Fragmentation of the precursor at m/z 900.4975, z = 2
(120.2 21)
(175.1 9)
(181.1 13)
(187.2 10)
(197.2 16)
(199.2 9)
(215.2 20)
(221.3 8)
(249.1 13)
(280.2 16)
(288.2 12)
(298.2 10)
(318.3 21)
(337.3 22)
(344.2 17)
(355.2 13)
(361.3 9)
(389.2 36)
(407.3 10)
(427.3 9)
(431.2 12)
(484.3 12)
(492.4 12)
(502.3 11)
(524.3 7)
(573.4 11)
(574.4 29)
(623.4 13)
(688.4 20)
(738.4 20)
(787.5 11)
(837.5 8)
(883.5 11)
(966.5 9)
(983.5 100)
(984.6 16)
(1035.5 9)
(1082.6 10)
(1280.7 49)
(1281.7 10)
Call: ITFSAPTVPVVNNVDVK
Estimated probability: 99%
Modifications: none; Molecular formula: C82H134N20O25; Theoretical neutral mass: 1798.9829 Da; Precursor mass error: -1.4 ppm; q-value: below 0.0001; Precursor neutral mass: 1798.980 Da; Order taken from the database: I1-T2, F3-A5, P6-T7, P9-V10, N13-V14, D15-K17
Fragment matches:
mz,ion
983.5,y9
1280.7,y12
574.4,y5
120.2,imm(F)
688.4,y6
215.2,b2
344.2,b3-18 or y3-17
197.2,b2-18
984.6,y9 13C
431.2,b4-18
492.4,a5 or y9(2+)
502.3,b5-18
787.5,y7
1281.7,y12 13C
1082.6,y10
187.2,a2
361.3,y3
966.5,y9-17

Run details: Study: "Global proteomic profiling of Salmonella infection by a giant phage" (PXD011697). Recorded for this sample: organism: Salmonella enterica serovar Typhimurium; material: cells; medium: M9CA medium with glucose. Cleaved with trypsin. The data come from Orbitrap Fusion Lumos. Fragment masses are of low resolution, good to about 0.5 m/z.